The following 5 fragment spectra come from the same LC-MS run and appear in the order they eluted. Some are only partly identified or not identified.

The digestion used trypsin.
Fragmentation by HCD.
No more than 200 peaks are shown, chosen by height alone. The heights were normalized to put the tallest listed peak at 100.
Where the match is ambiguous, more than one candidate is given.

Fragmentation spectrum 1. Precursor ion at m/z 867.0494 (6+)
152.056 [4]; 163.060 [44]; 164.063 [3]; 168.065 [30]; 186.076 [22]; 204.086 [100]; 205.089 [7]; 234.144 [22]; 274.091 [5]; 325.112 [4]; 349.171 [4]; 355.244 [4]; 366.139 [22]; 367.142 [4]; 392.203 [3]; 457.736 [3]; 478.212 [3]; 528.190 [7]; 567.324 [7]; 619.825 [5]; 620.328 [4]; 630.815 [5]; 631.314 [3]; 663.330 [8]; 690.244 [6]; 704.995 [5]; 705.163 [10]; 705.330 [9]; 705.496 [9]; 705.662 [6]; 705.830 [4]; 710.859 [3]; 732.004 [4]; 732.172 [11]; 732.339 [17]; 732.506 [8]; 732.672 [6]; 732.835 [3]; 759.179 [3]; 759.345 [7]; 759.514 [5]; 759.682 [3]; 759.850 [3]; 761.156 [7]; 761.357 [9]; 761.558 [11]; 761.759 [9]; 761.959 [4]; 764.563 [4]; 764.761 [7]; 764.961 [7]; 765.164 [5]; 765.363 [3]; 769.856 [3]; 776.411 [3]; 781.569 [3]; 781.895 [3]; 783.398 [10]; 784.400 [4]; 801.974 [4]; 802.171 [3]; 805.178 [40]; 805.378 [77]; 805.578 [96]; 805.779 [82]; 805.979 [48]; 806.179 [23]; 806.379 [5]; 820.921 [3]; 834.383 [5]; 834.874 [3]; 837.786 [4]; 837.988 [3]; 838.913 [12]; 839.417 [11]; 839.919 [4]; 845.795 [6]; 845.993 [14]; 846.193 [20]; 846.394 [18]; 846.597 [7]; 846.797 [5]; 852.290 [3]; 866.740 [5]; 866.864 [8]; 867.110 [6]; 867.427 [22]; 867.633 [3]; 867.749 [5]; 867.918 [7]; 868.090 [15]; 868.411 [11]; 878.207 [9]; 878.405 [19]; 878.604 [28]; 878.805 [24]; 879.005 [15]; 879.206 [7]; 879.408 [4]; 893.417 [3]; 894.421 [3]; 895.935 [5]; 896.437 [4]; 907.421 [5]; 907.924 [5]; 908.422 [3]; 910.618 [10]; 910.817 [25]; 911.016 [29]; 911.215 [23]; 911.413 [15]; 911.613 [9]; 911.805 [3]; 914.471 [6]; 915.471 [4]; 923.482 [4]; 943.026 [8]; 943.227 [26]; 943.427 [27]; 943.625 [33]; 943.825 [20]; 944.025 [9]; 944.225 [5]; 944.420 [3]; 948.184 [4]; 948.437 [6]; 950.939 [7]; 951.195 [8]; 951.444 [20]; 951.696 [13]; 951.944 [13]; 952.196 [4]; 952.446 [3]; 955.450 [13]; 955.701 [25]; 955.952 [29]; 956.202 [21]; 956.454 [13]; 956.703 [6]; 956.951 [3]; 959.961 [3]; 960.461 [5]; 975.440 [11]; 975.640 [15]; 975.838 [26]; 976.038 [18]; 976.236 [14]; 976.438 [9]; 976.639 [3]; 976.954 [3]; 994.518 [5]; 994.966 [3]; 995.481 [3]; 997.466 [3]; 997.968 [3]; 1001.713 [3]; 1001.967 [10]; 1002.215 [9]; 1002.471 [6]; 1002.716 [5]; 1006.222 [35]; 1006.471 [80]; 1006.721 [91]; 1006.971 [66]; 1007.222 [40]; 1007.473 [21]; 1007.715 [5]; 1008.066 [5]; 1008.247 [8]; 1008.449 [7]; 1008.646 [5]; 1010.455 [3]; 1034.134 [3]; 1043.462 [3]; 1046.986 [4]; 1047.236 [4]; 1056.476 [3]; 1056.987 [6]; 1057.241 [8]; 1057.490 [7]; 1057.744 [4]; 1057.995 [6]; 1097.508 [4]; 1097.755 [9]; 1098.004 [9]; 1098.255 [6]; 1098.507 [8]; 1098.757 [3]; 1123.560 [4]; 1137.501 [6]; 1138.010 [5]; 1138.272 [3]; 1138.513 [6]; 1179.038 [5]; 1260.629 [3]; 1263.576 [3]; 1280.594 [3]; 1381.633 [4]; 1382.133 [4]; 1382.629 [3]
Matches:
1. VVRPDSELGERPPEDNQSFQYDHEAFLGKEDSK carrying about 1378 Da of N-glycan of unsettled composition	0.90
Marked peaks: {"168.065": "oxonium HexNAc-2H2O", "186.076": "oxonium HexNAc-H2O", "204.086": "oxonium HexNAc", "205.089": "oxonium HexNAc iso1", "234.144": "y2", "349.171": "y3", "355.244": "b3", "366.139": "oxonium HexHexNAc", "367.142": "oxonium HexHexNAc iso1", "528.190": "oxonium Hex2HexNAc", "567.324": "b5", "619.825": "b11 2+", "620.328": "b11 2+ iso1", "630.815": "y11 2+", "631.314": "y11 2+ iso1", "663.330": "y6", "704.995": "Y2 6+", "705.163": "Y2 6+ iso1", "705.330": "Y2 6+ iso2", "705.496": "Y2 6+ iso3", "732.004": "Y3 6+", "732.172": "Y3 6+ iso1", "732.339": "Y3 6+ iso2", "732.506": "Y3 6+ iso3", "783.398": "b7", "784.400": "b7 iso1", "805.178": "Y1 5+", "805.378": "Y1 5+ iso1", "805.578": "Y1 5+ iso2", "805.779": "Y1 5+ iso3", "838.913": "b15 2+", "839.417": "b15 2+ iso1", "839.919": "b15 2+ iso2", "845.795": "Y2 5+", "845.993": "Y2 5+ iso1", "846.193": "Y2 5+ iso2", "846.394": "Y2 5+ iso3", "878.207": "Y3 5+", "878.405": "Y3 5+ iso1", "878.604": "Y3 5+ iso2", "878.805": "Y3 5+ iso3", "895.935": "b16 2+", "896.437": "b16 2+ iso1", "907.421": "y15 2+", "907.924": "y15 2+ iso1", "908.422": "y15 2+ iso2", "910.618": "Y4 5+", "910.817": "Y4 5+ iso1", "911.016": "Y4 5+ iso2", "911.215": "Y4 5+ iso3", "923.482": "y8", "943.026": "Y5 5+", "943.227": "Y5 5+ iso1", "943.427": "Y5 5+ iso2", "943.625": "Y5 5+ iso3", "950.939": "y16 2+", "951.444": "b17-NH3 2+", "951.944": "b17-NH3 2+ iso1", "952.446": "b17-NH3 2+ iso2", "955.450": "Y0 4+", "955.701": "Y0 4+ iso1", "955.952": "Y0 4+ iso2", "956.202": "Y0 4+ iso3", "994.518": "y9", "1006.222": "Y1 4+", "1006.471": "Y1 4+ iso1", "1006.721": "Y1 4+ iso2", "1006.971": "Y1 4+ iso3", "1056.987": "Y2 4+", "1057.241": "Y2 4+ iso1", "1057.490": "Y2 4+ iso2", "1057.744": "Y2 4+ iso3", "1097.508": "Y3 4+", "1097.755": "Y3 4+ iso1", "1098.004": "Y3 4+ iso2", "1098.255": "Y3 4+ iso3", "1123.560": "y10"}

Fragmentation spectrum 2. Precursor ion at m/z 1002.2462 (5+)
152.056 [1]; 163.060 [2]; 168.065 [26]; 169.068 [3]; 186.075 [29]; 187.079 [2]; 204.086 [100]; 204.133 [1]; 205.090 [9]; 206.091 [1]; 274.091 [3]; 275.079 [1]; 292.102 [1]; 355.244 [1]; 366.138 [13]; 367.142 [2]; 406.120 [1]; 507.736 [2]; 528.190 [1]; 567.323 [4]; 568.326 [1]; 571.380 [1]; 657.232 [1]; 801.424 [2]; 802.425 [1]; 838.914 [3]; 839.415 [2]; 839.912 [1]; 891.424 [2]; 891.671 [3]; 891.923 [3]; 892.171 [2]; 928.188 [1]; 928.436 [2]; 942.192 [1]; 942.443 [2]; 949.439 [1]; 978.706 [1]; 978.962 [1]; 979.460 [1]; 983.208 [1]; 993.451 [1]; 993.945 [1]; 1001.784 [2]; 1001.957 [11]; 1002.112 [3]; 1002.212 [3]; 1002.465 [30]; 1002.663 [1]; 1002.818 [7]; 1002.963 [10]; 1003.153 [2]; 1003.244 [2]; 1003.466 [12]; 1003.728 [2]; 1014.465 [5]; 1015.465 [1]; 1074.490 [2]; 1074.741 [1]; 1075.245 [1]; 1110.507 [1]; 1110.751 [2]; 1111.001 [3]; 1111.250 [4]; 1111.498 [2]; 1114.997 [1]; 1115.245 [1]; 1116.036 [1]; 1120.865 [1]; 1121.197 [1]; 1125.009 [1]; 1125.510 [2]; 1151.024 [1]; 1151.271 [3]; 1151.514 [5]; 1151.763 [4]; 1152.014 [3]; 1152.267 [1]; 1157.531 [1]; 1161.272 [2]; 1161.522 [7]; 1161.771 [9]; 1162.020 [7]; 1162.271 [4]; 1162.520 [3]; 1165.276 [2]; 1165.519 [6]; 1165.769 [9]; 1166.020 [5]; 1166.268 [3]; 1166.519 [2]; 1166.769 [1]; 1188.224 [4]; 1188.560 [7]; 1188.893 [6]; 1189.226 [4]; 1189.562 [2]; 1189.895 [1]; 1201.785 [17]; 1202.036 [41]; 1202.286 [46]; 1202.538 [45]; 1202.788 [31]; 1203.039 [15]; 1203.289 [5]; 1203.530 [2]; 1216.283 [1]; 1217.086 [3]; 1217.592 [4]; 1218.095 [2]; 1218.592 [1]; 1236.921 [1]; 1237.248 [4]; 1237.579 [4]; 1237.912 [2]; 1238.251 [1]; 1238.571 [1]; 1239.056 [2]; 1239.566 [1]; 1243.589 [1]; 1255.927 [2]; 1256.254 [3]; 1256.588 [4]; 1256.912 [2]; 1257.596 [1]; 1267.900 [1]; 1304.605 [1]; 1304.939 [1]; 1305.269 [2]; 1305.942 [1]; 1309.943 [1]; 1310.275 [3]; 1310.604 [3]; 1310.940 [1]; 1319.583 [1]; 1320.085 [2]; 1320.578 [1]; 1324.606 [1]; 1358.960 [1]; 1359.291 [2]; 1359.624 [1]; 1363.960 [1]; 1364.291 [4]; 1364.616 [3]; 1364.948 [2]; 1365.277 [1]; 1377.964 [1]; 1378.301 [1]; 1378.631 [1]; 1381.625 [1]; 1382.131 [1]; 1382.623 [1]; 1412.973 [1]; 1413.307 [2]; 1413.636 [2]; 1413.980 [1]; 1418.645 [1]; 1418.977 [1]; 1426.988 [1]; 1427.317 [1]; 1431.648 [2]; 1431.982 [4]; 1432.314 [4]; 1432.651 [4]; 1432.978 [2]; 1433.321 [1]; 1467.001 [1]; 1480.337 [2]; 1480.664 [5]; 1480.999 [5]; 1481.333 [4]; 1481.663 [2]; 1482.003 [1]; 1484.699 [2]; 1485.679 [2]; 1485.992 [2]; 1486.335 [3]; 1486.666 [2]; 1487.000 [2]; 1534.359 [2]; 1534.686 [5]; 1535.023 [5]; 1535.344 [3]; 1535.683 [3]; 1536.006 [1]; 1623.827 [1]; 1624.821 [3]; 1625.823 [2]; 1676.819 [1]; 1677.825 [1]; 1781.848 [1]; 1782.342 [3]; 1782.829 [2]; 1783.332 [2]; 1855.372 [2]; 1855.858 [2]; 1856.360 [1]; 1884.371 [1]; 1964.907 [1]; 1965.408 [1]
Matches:
1. VVRPDSELGERPPEDNQSFQYDHEAFLGK, glycosylated (about 1648 Da of glycan, composition uncertain)	0.90
Marked peaks: {"168.065": "oxonium HexNAc-2H2O", "169.068": "oxonium HexNAc-2H2O iso1", "186.075": "oxonium HexNAc-H2O", "187.079": "oxonium HexNAc-H2O iso1", "204.086": "oxonium HexNAc", "204.133": "y2", "205.090": "oxonium HexNAc iso1", "206.091": "oxonium HexNAc iso2", "355.244": "b3", "366.138": "oxonium HexHexNAc", "367.142": "oxonium HexHexNAc iso1", "528.190": "oxonium Hex2HexNAc", "567.323": "b5", "568.326": "b5 iso1", "801.424": "y7", "802.425": "y7 iso1", "838.914": "b15 2+", "839.415": "b15 2+ iso1", "839.912": "b15 2+ iso2", "891.424": "Y1 4+", "891.671": "Y1 4+ iso1", "891.923": "Y1 4+ iso2", "892.171": "Y1 4+ iso3", "1188.224": "Y1 3+", "1188.560": "Y1 3+ iso1", "1188.893": "Y1 3+ iso2", "1189.226": "Y1 3+ iso3", "1236.921": "Y1+Fuc 3+", "1237.248": "Y1+Fuc 3+ iso1", "1237.579": "Y1+Fuc 3+ iso2", "1237.912": "Y1+Fuc 3+ iso3", "1255.927": "Y2 3+", "1256.254": "Y2 3+ iso1", "1256.588": "Y2 3+ iso2", "1256.912": "Y2 3+ iso3", "1304.605": "Y2+Fuc 3+", "1304.939": "Y2+Fuc 3+ iso1", "1305.269": "Y2+Fuc 3+ iso2", "1309.943": "Y3 3+", "1310.275": "Y3 3+ iso1", "1310.604": "Y3 3+ iso2", "1310.940": "Y3 3+ iso3", "1363.960": "Y4 3+", "1364.291": "Y4 3+ iso1", "1364.616": "Y4 3+ iso2", "1364.948": "Y4 3+ iso3", "1676.819": "b15", "1677.825": "b15 iso1", "1781.848": "Y1 2+", "1782.342": "Y1 2+ iso1", "1782.829": "Y1 2+ iso2", "1783.332": "Y1 2+ iso3"}

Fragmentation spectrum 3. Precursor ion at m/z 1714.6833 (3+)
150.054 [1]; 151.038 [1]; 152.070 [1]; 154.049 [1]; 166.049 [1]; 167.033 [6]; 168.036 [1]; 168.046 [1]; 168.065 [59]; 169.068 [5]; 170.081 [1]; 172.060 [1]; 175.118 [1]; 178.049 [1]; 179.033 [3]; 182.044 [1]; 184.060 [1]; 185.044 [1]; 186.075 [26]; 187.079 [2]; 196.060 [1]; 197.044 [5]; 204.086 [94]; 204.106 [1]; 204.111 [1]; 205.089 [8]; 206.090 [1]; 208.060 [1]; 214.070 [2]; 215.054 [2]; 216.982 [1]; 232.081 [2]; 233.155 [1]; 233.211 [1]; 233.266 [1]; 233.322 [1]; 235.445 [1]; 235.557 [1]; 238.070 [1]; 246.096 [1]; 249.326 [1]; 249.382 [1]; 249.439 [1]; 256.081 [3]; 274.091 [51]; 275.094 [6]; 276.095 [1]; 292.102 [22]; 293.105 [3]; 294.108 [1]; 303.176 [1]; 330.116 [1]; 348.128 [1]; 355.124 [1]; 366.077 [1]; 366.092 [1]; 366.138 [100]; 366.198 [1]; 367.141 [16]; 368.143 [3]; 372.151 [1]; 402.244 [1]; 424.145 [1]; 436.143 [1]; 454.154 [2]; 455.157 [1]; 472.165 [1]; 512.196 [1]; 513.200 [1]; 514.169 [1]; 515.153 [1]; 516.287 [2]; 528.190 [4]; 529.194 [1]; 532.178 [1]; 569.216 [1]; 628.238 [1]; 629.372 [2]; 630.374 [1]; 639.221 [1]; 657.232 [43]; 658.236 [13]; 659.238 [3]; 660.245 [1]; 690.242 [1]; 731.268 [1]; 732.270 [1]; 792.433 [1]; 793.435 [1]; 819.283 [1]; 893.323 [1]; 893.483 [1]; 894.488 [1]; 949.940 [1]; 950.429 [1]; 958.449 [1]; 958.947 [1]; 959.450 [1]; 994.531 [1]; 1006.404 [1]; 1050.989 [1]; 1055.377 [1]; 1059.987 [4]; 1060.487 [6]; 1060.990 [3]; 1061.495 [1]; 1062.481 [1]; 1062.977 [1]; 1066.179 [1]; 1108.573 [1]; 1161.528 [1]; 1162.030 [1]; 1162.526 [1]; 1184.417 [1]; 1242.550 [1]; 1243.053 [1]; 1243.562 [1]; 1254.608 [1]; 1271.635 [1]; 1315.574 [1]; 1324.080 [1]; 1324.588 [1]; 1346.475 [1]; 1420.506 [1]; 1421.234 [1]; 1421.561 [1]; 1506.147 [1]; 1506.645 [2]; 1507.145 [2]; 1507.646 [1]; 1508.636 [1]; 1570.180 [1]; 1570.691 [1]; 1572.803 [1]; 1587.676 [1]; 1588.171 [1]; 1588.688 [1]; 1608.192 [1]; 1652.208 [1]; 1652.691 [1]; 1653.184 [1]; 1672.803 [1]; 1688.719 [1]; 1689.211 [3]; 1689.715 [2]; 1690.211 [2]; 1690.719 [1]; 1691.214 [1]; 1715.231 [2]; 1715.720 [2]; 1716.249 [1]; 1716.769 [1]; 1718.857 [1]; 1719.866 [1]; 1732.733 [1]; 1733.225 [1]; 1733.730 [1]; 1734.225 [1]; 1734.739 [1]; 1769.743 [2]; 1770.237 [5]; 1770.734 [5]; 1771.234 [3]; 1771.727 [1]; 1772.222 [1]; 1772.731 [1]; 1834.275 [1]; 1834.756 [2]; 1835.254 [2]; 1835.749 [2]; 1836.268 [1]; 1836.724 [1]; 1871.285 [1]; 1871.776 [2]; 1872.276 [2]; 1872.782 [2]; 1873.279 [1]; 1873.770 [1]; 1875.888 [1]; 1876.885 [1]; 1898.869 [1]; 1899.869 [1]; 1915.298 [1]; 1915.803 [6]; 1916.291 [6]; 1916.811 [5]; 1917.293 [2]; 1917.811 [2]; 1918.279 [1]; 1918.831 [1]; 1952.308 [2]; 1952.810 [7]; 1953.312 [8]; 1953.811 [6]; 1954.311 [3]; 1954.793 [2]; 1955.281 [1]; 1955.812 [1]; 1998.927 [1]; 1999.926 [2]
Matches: no peptide assigned

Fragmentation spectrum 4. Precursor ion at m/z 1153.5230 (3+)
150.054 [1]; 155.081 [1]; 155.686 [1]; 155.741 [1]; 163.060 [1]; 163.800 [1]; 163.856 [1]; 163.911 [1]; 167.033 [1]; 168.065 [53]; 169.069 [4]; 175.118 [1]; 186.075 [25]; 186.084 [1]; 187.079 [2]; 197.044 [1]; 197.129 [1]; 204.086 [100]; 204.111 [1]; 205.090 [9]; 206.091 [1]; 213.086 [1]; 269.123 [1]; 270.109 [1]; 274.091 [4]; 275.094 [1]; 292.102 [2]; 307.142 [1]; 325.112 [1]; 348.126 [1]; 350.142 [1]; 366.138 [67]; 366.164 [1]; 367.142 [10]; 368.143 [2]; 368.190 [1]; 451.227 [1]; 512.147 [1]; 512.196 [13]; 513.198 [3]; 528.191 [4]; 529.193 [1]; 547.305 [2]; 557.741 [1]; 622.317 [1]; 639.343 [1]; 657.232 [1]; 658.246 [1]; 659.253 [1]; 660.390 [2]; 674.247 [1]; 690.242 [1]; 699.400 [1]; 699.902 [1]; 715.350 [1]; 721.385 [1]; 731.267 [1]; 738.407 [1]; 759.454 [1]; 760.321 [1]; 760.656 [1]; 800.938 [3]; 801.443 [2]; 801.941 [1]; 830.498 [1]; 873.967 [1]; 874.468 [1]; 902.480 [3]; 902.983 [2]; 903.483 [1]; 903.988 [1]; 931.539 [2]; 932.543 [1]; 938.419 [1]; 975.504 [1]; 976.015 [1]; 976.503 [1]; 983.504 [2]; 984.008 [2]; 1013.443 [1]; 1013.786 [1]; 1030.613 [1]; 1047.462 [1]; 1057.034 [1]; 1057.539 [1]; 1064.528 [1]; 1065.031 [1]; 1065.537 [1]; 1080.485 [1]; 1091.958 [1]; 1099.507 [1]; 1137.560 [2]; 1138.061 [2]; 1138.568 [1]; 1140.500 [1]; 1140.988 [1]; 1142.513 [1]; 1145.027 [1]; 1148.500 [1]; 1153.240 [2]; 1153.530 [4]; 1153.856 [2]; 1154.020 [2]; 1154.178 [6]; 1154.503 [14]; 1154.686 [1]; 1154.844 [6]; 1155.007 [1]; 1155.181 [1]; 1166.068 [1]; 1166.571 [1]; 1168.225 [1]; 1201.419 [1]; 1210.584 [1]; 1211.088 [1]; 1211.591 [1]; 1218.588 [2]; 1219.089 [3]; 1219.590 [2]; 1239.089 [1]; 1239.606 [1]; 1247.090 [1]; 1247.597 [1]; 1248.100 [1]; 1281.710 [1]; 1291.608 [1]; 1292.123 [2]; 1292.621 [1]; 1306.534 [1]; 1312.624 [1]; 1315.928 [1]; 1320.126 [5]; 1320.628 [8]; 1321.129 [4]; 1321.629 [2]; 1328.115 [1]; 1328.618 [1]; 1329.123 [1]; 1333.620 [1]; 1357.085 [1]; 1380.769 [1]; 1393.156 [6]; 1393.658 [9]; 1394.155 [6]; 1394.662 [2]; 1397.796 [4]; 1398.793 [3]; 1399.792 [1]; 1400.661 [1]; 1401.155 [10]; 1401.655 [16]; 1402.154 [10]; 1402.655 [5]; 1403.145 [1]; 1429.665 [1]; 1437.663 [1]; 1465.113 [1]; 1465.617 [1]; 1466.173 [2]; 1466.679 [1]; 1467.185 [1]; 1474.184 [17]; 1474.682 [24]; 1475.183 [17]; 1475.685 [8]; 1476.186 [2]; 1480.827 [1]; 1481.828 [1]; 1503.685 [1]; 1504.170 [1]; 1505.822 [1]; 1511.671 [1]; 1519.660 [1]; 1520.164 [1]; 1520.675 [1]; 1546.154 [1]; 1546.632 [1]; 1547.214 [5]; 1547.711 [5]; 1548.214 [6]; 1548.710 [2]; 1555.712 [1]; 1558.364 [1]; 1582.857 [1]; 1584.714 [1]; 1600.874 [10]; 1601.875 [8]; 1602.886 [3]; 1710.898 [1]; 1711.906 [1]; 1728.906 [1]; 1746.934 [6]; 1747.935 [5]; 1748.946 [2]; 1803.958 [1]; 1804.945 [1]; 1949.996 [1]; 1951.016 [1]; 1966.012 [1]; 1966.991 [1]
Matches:
1. VPGN[+2059.7349]VTAVLGETLK as its M+1 isotope	0.90
Monoisotopic mass: 3456.5275 Da
Bonds covered: 4 of 13
Marked peaks: {"155.081": "int PG", "168.065": "oxonium HexNAc-2H2O", "169.069": "oxonium HexNAc-2H2O iso1", "186.075": "oxonium HexNAc-H2O", "187.079": "oxonium HexNAc-H2O iso1", "204.086": "oxonium HexNAc", "205.090": "oxonium HexNAc iso1", "206.091": "oxonium HexNAc iso2", "269.123": "int PGN", "274.091": "oxonium NeuAc-H2O", "275.094": "oxonium NeuAc-H2O iso1", "292.102": "oxonium NeuAc", "366.138": "oxonium HexHexNAc", "367.142": "oxonium HexHexNAc iso1", "368.143": "oxonium HexHexNAc iso2", "368.190": "int PGNV", "512.196": "oxonium HexHexNAcFuc", "513.198": "oxonium HexHexNAcFuc iso1", "528.191": "oxonium Hex2HexNAc", "529.193": "oxonium Hex2HexNAc iso1", "547.305": "y5", "622.317": "b7-NH3", "639.343": "b7", "657.232": "oxonium HexHexNAcNeuAc", "660.390": "y6", "738.407": "b8", "800.938": "Y1 2+", "801.443": "Y1 2+ iso1", "801.941": "Y1 2+ iso2", "873.967": "Y1+Fuc 2+", "874.468": "Y1+Fuc 2+ iso1", "902.480": "Y2 2+", "902.983": "Y2 2+ iso1", "903.483": "Y2 2+ iso2", "903.988": "Y2 2+ iso3", "931.539": "y9", "932.543": "y9 iso1", "975.504": "Y2+Fuc 2+", "983.504": "Y3 2+", "984.008": "Y3 2+ iso1", "1064.528": "Y4 2+", "1065.031": "Y4 2+ iso1", "1065.537": "Y4 2+ iso2", "1397.796": "Y0", "1398.793": "Y0 iso1", "1399.792": "Y0 iso2", "1600.874": "Y1", "1601.875": "Y1 iso1", "1602.886": "Y1 iso2", "1746.934": "Y1+Fuc", "1747.935": "Y1+Fuc iso1", "1748.946": "Y1+Fuc iso2", "1803.958": "Y2"}

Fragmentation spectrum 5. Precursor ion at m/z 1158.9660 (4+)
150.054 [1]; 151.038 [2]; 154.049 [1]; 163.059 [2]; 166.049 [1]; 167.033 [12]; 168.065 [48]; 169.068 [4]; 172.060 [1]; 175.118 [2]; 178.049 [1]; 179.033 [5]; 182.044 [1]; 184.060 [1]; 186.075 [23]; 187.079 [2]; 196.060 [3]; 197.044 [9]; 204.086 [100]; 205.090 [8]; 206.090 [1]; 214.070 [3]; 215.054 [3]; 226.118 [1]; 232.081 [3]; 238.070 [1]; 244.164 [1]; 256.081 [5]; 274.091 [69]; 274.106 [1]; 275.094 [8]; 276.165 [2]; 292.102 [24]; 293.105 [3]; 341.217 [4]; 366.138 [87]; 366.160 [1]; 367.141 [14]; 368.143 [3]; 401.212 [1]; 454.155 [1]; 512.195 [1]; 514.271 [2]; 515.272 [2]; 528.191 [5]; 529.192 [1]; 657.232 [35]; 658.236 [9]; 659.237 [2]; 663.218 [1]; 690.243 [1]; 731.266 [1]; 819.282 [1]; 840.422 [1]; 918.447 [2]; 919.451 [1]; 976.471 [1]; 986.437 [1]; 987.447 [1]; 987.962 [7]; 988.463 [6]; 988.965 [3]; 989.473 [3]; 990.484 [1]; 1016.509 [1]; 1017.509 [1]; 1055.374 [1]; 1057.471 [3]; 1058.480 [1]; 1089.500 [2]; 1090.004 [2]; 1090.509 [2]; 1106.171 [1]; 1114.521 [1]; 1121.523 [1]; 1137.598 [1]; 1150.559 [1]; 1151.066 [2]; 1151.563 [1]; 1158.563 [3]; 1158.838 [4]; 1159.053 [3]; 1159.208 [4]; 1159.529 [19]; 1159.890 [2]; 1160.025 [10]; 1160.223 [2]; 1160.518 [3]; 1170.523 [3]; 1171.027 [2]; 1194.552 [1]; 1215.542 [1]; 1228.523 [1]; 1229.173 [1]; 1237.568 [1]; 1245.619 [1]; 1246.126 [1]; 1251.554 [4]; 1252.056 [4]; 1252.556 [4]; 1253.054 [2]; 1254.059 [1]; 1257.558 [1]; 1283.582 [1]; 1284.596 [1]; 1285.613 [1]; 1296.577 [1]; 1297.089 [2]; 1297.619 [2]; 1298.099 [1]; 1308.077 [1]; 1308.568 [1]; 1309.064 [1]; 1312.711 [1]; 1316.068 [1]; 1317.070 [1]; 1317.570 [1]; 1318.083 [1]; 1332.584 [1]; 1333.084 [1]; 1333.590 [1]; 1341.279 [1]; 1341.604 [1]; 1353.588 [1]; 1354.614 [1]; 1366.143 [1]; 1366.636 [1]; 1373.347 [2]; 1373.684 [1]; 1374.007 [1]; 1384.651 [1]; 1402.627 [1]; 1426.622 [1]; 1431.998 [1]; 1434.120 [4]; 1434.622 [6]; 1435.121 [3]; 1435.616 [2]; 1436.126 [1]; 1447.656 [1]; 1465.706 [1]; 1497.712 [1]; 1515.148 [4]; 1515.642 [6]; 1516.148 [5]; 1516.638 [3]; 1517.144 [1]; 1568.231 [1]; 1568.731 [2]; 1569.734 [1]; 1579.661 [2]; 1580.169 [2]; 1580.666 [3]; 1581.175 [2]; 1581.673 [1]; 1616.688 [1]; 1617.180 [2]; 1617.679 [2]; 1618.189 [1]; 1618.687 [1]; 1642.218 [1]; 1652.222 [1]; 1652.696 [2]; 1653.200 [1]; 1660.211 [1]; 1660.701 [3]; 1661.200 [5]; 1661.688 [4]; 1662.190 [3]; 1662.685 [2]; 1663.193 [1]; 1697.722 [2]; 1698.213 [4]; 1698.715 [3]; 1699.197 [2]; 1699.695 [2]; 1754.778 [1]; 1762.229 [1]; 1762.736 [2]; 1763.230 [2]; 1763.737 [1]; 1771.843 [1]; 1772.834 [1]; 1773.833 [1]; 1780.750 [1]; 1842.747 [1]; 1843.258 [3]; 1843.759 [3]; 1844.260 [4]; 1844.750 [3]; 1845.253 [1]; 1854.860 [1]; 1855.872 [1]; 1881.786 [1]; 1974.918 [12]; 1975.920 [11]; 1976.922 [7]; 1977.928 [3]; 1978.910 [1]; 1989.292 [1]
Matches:
1. VC[+57.0215]QDC[+57.0215]PLLAPLN[+2861.0001]DTR	0.90
Monoisotopic mass: 4631.8394 Da
Bonds covered: 4 of 14
Marked peaks: {"168.065": "oxonium HexNAc-2H2O", "169.068": "oxonium HexNAc-2H2O iso1", "175.118": "y1", "186.075": "oxonium HexNAc-H2O", "187.079": "oxonium HexNAc-H2O iso1", "204.086": "oxonium HexNAc", "205.090": "oxonium HexNAc iso1", "206.090": "oxonium HexNAc iso2", "274.091": "oxonium NeuAc-H2O", "275.094": "oxonium NeuAc-H2O iso1", "276.165": "y2", "292.102": "oxonium NeuAc", "293.105": "oxonium NeuAc iso1", "366.138": "oxonium HexHexNAc", "367.141": "oxonium HexHexNAc iso1", "368.143": "oxonium HexHexNAc iso2", "528.191": "oxonium Hex2HexNAc", "529.192": "oxonium Hex2HexNAc iso1", "657.232": "oxonium HexHexNAcNeuAc", "658.236": "oxonium HexHexNAcNeuAc iso1", "659.237": "oxonium HexHexNAcNeuAc iso2", "986.437": "b8", "987.447": "b8 iso1", "987.962": "Y1 2+", "988.463": "Y1 2+ iso1", "988.965": "Y1 2+ iso2", "989.473": "Y1 2+ iso3", "1057.471": "b9", "1058.480": "b9 iso1", "1089.500": "Y2 2+", "1090.004": "Y2 2+ iso1", "1090.509": "Y2 2+ iso2", "1170.523": "Y3 2+", "1171.027": "Y3 2+ iso1", "1251.554": "Y4 2+", "1252.056": "Y4 2+ iso1", "1252.556": "Y4 2+ iso2", "1253.054": "Y4 2+ iso3", "1771.843": "Y0", "1772.834": "Y0 iso1", "1773.833": "Y0 iso2", "1974.918": "Y1", "1975.920": "Y1 iso1", "1976.922": "Y1 iso2", "1977.928": "Y1 iso3"}